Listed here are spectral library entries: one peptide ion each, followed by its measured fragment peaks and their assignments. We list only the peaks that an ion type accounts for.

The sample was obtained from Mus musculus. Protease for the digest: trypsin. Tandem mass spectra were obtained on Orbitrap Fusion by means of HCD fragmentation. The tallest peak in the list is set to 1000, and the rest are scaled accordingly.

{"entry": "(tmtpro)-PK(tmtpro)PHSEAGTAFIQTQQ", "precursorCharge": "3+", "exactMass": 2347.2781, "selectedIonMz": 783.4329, "mz_values": [101.071,110.072,120.081,147.077,212.104,230.114,257.125,258.109,305.216,358.174,359.157,376.182,417.790,534.846,578.363,642.884,678.402,706.913,748.434,757.438,792.956,834.572,857.482,866.489,923.035,987.063], "intensity_values": [110,56,119,215,158,295,211,208,89,53,48,61,162,220,49,208,160,151,240,344,1000,162,76,750,203,79], "annotation": ["immonium Q","immonium H","immonium F","y1+","int(QT-H2O)","int(QT)","y2-H2O+","y2-NH3+","tag ion","y3-H2O+","y3-NH3+","y3+","b2++","b4++","b5++","b6++","b7++","b8++","b9-H2O++","b9++","b10++","b2+","b11-H2O++","b11++","b12++","b13++"]}
Estimated probability: 99%

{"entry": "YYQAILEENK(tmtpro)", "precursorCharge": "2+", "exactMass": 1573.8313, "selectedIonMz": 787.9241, "mz_values": [101.071,136.076,185.129,200.103,292.130,299.140,305.216,313.188,327.135,363.168,451.322,455.194,526.233,565.365,694.408,805.438,823.450,936.537,1049.620,1120.660], "intensity_values": [501,845,109,280,280,606,226,292,246,370,557,774,504,613,783,113,754,1000,333,222], "annotation": ["immonium Q","immonium Y","int(AI)","int(QA)","int(YQ)","a2+","tag ion","int(QAI)","b2+","int(YQA)","y1+","b3+","b4+","y2+","y3+","y4-H2O+","y4+","y5+","y6+","y7+"]}
Estimated probability: 99%